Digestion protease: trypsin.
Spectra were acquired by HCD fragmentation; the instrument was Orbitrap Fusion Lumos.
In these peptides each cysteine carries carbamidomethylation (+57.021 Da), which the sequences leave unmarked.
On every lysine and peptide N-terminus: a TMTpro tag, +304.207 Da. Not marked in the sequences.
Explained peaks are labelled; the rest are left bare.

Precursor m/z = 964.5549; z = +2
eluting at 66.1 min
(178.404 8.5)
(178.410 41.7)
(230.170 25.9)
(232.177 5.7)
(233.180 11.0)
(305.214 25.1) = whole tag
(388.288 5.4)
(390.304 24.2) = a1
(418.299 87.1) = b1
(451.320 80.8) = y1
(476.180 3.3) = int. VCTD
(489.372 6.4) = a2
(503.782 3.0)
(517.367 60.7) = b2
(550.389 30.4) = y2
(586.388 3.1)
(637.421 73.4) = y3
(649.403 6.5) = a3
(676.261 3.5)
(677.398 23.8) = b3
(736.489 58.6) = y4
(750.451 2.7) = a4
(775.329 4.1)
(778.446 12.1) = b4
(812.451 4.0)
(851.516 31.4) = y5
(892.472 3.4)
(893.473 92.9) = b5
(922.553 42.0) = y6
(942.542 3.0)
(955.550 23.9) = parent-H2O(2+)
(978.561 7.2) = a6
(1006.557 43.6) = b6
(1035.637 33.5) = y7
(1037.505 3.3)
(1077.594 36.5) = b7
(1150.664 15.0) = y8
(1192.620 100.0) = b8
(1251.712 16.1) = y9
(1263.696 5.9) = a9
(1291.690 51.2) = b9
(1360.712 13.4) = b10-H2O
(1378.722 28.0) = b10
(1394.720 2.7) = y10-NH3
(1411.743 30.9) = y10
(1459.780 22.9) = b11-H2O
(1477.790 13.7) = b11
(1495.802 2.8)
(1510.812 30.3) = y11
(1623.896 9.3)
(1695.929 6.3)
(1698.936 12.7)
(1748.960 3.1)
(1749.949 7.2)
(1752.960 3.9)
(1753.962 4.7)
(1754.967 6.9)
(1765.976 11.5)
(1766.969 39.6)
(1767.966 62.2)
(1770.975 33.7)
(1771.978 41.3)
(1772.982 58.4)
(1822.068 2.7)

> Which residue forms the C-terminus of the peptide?
Residue: lysine (K).

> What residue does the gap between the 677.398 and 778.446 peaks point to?
Observed 101.048, residue mass 101.048, matched to threonine (T).

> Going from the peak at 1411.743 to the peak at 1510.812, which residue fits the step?
It works out to 99.069, which fits valine (V) (residue mass 99.068).

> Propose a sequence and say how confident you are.
LVCTDIADVSVK 0.99

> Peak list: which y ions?
y1, y2, y3, y4, y5, y6, y7, y8, y9, y10 and y11.

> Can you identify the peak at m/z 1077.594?
m/z 1077.594 = b7; the first 7 residues (LVCTDIA), charge 1+.